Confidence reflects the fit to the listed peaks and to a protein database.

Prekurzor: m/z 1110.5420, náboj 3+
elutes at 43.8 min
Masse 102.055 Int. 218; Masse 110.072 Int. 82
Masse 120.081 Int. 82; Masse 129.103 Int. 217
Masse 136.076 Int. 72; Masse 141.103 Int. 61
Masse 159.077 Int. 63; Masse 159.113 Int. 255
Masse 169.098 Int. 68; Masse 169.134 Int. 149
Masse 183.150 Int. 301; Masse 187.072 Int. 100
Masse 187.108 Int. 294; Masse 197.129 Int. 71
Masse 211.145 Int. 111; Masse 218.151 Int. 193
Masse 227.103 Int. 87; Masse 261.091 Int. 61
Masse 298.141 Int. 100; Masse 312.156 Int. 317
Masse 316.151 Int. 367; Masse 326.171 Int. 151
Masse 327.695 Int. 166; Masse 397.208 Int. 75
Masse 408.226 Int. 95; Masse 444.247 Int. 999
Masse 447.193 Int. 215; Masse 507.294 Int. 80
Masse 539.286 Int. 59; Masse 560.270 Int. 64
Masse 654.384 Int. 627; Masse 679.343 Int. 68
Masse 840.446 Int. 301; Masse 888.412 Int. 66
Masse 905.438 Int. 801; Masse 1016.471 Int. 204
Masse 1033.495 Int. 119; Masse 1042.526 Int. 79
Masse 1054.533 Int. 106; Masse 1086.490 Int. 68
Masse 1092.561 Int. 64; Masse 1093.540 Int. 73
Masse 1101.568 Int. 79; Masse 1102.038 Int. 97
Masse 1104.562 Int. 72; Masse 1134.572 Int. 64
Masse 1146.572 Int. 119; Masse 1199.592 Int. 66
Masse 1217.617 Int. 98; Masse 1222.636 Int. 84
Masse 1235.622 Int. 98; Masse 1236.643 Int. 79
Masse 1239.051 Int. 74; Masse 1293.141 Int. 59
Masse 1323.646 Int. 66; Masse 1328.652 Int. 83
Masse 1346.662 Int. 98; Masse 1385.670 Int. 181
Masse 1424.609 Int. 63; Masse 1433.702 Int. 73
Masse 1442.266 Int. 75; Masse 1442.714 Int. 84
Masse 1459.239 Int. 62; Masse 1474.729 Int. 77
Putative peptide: SVEMIDADAMAIHFNPLQEAIQPEGDVNFK
Probability: 90%
Other possibilities: none
Monoisotopic mass: 3328.5744 Da | Mass error: +8.9 ppm | Matched intensity: 44% | Bond coverage: 14 of 29 | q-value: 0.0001
Assigned peaks: Imm-E 102.055 | Imm-H 110.072 | Imm-F 120.081 | y1-H2O 129.103 | a2 159.113 | b2-H2O 169.098 | b2 187.108 | b3-H2O 298.141 | b3 316.151 | y3 408.226 | b4 447.193 | y4 507.294 | PLQEA internal 539.286 | b5 560.270 | y6 679.343 | y8-NH3 888.412 | y8 905.438 | y9-NH3 1016.471 | y9 1033.495 | y10 1146.572 | y21 2+ 1199.592 | y11 1217.617 | y12-H2O 1328.652 | y12 1346.662 | y25 2+ 1385.670 | y26-NH3 2+ 1433.702 | y13 1474.729

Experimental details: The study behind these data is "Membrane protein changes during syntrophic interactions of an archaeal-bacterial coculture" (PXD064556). The study's record names Nitratidesulfovibrio vulgaris str. Hildenborough and Methanococcus maripaludis S2. The sample: treatment: monoculture; material: whole cells; medium: CCMA medium, anaerobic, 37 °C; time: stationary phase. enzyme=trypsin. Peptides were fragmented with HCD and the spectra were recorded on Orbitrap Exploris 480.